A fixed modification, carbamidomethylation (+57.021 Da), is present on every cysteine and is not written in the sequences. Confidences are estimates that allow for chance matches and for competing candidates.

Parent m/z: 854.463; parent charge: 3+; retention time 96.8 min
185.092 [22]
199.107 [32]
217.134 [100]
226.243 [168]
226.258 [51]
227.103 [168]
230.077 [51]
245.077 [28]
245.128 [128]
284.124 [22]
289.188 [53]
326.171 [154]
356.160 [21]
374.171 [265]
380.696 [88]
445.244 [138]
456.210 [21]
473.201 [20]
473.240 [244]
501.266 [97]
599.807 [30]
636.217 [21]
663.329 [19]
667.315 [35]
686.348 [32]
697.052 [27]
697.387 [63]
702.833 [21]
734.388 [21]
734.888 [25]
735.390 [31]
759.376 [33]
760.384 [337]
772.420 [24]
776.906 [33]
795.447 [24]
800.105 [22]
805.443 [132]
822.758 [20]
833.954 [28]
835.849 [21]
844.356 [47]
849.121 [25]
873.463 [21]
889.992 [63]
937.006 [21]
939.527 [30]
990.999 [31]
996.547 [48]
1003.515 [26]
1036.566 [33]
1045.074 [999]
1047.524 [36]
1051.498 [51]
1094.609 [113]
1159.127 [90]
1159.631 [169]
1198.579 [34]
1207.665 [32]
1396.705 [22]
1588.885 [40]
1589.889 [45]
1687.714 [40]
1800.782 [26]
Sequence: FPEVPNVLLRPTPGATSVNAPDAAK (confidence 99%)
Modifications: none
Molecular formula: C115H185N31O35
Bonds covered: 14 of 24
Precursor neutral mass: 2560.367 Da
Ions assigned:
185.092 [22] = unknown
199.107 [32] = int PT
217.134 [100] = a2
226.243 [168] = unknown
226.258 [51] = unknown
227.103 [168] = int PE
230.077 [51] = unknown
245.077 [28] = unknown
245.128 [128] = b2
284.124 [22] = int APD
289.188 [53] = y3
326.171 [154] = int PEV
356.160 [21] = b3-H2O
374.171 [265] = b3
380.696 [88] = unknown
445.244 [138] = a4
456.210 [21] = unknown
473.201 [20] = unknown
473.240 [244] = b4
501.266 [97] = y5
599.807 [30] = y13²⁺
636.217 [21] = unknown
663.329 [19] = unknown
667.315 [35] = b6-NH3
686.348 [32] = y7
697.052 [27] = unknown
697.387 [63] = unknown
702.833 [21] = unknown
734.388 [21] = unknown
734.888 [25] = unknown
735.390 [31] = unknown
759.376 [33] = unknown
760.384 [337] = unknown
772.420 [24] = unknown
776.906 [33] = y16²⁺
795.447 [24] = unknown
800.105 [22] = unknown
805.443 [132] = y24³⁺
822.758 [20] = unknown
833.954 [28] = unknown
835.849 [21] = unknown
844.356 [47] = unknown
849.121 [25] = unknown
873.463 [21] = unknown
889.992 [63] = y18²⁺
937.006 [21] = unknown
939.527 [30] = y19²⁺
990.999 [31] = unknown
996.547 [48] = y20²⁺
1003.515 [26] = unknown
1036.566 [33] = y21-NH3²⁺
1045.074 [999] = y21²⁺
1047.524 [36] = unknown
1051.498 [51] = unknown
1094.609 [113] = y22²⁺
1159.127 [90] = y23²⁺
1159.631 [169] = y23²⁺ 13C
1198.579 [34] = unknown
1207.665 [32] = y24²⁺
1396.705 [22] = y15
1588.885 [40] = b15
1589.889 [45] = b15 13C
1687.714 [40] = unknown
1800.782 [26] = unknown

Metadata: Sample from Arabidopsis thaliana. Digestion enzyme: trypsin. Acquired on Q Exactive with HCD.